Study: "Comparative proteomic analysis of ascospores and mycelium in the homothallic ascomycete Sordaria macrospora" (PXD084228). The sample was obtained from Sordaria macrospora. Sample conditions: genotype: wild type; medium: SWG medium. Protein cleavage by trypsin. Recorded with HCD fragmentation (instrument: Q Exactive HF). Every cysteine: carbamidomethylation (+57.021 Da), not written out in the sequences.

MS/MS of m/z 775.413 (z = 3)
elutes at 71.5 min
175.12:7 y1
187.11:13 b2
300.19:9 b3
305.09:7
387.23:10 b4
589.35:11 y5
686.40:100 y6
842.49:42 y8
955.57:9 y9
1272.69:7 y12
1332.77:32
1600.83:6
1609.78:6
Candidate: SVISPDPNIETSEIGVPPVFAR, strong
Modified residues: none; Calculated monoisotopic mass: 2323.2060 Da; Intensity explained: 80%; Bond coverage: 9 of 21; Organism: Sordaria macrospora; Neutral mass: 2323.217 Da